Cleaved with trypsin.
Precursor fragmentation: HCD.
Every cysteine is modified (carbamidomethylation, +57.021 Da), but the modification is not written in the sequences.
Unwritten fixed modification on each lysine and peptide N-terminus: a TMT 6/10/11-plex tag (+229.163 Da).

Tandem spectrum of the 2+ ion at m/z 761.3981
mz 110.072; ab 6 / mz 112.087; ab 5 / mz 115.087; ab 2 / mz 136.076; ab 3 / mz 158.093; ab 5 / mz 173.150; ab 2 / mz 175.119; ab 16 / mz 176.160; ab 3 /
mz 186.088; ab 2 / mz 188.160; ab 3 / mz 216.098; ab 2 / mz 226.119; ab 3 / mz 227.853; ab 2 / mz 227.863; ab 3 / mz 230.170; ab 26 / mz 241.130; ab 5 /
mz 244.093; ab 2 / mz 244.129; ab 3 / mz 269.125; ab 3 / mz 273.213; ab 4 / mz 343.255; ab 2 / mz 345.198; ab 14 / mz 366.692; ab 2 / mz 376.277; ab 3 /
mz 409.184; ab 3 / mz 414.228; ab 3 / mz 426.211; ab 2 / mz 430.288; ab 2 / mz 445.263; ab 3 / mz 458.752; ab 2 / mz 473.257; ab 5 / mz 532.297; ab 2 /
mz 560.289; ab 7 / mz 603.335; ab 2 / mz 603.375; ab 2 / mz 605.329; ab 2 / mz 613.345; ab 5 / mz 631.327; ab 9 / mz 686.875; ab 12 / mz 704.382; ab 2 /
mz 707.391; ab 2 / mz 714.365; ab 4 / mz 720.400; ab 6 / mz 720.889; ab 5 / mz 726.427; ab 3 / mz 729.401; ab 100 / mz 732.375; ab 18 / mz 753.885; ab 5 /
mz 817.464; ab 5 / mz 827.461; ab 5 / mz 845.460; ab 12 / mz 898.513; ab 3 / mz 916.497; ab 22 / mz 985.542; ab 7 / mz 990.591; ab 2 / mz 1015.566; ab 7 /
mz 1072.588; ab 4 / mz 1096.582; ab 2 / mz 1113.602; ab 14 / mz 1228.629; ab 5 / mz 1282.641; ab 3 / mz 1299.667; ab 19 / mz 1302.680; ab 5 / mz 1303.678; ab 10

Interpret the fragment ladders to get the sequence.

A precursor at m/z 761.3981 with charge 2+ means a neutral mass of 1520.782 Da.

b series read N-terminus first; origin at a proton (1.007):
b1 345.198: +344.191 = D with the terminal +229.16
b2 473.257: +128.059 = Q
b3 560.289: +87.032 = S
b4 631.327: +71.038 = A
b5 732.375: +101.048 = T
b6 845.460: +113.085 = L/I
b7 916.497: +71.037 = A
b8 1015.566: +99.069 = V
b9 1072.588: +57.022 = G
Remaining mass between the last b ion and MH+ - H2O: 431.19 = a gap that this step does not resolve

Putting the steps together: DQSATLAVG<gap 431.19>. This is not a full sequence. L stands for leucine or isoleucine, which have the same mass.

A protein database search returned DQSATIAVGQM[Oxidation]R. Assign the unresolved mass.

QM[Oxidation]R accounts for the 431.19 gap (calc. 431.195).
The peptide's calculated mass is 1520.782 Da.

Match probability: 0.99
Peak annotations:
175.119,y1
345.198,b1
473.257,b2
560.289,b3
631.327,b4
732.375,b5
845.460,b6
916.497,b7
1015.566,b8
1072.588,b9
158.093,y1-NH3
613.345,y6-CH4SO
726.427,y7-CH4SO
898.513,y9-CH4SO
985.542,y10-CH4SO
1113.602,y11-CH4SO
714.365,b5-H2O
445.263,a2
532.297,a3
603.335,a4
704.382,a5
817.464,a6
729.401,precursor-CH4SO^2
112.087,immonium R-NH3
230.170,intact tag